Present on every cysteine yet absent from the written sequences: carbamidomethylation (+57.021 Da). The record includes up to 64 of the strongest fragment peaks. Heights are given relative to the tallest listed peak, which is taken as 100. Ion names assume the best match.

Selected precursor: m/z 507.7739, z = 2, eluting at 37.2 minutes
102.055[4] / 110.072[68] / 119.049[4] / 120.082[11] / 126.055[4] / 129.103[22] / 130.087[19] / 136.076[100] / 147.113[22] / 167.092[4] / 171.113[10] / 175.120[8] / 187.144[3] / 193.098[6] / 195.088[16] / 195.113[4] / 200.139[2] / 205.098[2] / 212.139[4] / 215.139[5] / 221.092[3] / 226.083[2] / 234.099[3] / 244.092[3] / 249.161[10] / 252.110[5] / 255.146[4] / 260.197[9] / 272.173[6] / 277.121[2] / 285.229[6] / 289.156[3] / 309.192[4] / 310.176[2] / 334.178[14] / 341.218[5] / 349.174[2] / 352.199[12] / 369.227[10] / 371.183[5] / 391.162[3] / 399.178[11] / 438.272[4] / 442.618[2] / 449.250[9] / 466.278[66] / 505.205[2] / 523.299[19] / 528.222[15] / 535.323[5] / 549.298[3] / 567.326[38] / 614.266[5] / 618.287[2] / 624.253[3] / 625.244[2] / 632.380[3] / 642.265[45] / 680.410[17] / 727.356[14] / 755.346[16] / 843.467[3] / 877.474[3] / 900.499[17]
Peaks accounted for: y(1)+ +K 147.113 | y(2)+ +L 260.197 | y(8)+ 877.474 | b(2)+ +HG 195.088 | b(3)+ +G 252.110 | b(4)+ +F 399.178 | b(5)+ +E 528.222 | b(6)+ +N 642.265 | b(7)+ +I 755.346 | y(1)-H2O+ 129.103 | y(1)-NH3+ 130.087 | b(3)-H2O+ 234.099 | b(6)-H2O+ 624.253 | b(6)-NH3+ 625.244 | a(2)+ 167.092 | a(4)+ 371.183 | a(6)+ 614.266 | a(7)+ 727.356 | int(NIL) 341.218 | int(FEN) 391.162 | immonium E 102.055 | immonium H 110.072 | immonium F 120.082
Best match: HGGFENILK
Confidence: 99%
Competing matches: none in contention
Molecular formula: C46H71N13O13
Monoisotopic mass: 1013.5294 Da
Precursor mass error: +3.8 ppm
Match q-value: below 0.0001
Residues whose order the peaks leave open: none
Likely interfering peptide: IGYITPPPR (2+, m/z 507.29): b(2)+ 171.113 | y(1)+ 175.120 | y(2)+ 272.173 | b(3)+ 334.178 | y(3)+ 369.227 | y(4)+ 466.278 | y(5)+ 567.326 | y(6)+ 680.410 | y(8)+ 900.499

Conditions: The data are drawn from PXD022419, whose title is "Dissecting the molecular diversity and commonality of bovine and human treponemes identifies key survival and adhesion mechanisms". The peptides result from digestion with trypsin. Source instrument: Q Exactive.